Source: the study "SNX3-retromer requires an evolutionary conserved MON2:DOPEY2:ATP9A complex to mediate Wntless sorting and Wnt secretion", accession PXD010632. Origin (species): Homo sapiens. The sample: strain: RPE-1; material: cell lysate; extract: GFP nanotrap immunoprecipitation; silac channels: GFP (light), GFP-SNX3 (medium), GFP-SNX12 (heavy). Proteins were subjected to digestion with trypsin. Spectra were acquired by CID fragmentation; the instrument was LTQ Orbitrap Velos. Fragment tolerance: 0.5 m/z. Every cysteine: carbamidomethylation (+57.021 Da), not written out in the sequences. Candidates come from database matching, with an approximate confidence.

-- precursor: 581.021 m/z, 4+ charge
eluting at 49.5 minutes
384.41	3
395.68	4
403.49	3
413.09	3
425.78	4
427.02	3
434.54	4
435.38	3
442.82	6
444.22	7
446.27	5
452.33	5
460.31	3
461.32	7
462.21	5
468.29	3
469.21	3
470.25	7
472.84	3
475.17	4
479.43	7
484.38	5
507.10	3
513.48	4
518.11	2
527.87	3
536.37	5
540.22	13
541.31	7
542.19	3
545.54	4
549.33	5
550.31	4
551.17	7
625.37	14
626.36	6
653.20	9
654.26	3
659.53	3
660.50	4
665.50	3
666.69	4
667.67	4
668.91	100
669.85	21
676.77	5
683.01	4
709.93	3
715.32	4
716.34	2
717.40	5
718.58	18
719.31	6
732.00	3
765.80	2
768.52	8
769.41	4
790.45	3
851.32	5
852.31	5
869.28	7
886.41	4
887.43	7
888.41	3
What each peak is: 469.21 y4, 540.22 y5, 625.37 y11^2+, 653.20 y6, 654.26 y6 iso1, 668.91 y12^2+, 718.58 y13^2+, 790.45 y7, 887.43 y8, 888.41 y8 iso1
Interpretation: QM(ox)EK(+8)DETVSDCSPHIANIGR(+10) (near certain)
PTMs: oxidation on M2, a heavy SILAC label on K4 and a heavy SILAC label on R20
Formula: C80[13C]12H151N23[15N]6O36S2
Monoisotopic mass: 2320.0543 Da
Intensity explained: 41%
Bond coverage: 8 of 19
Protein match: F-actin-capping protein subunit beta (CAPZB, P47756)
Residues: 196-215
Observed mass: 2320.055 Da
Order taken from the database: Q1-T7, D10-S12, N17-R20